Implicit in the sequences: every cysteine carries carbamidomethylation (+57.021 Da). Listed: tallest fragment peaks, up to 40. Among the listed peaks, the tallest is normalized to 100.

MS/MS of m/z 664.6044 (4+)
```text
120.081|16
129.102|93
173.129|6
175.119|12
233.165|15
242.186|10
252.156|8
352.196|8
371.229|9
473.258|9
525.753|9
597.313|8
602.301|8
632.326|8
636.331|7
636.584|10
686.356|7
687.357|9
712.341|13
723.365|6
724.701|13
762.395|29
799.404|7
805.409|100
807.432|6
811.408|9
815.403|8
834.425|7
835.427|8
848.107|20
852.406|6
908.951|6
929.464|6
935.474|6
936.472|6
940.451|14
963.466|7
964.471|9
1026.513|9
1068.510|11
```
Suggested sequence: IKELQARIEELEEEIEAERATR, near certain
Molecular formula: C112H191N33O41 | Calculated monoisotopic mass: 2654.3875 Da | Source protein: Myosin-3 (MYH3, P11055) | Residues: 1109-1130 | Organism: Homo sapiens | Measured neutral mass: 2654.388 Da | Stretches of unproven order: Q5-R7, L11-E12, I15-E16, A17-E18, R19-T21
Peak identities:
175.119  y1
252.156  y4(2+)
352.196  y6(2+)
473.258  y8(2+)
602.301  y10(2+)
723.365  y12(2+)
852.406  y14(2+)
908.951  y15(2+)
724.701  y18(3+)
762.395  y19(3+)
805.409  y20(3+)
848.107  y21(3+)
636.331  y21(4+)
242.186  b2
371.229  b3
686.356  y6-17
815.403  y7-17
636.584  y21(4+) iso1

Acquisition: The sample comes from Homo sapiens. Sample details: clinical group: histologically normal; time: fetal; material: heart; extract: basic reversed-phase peptide fractionation; method: basic reversed-phase fractionation, LTQ Orbitrap Elite; fraction: 16. The enzyme used for digestion was trypsin. Precursors were fragmented using HCD.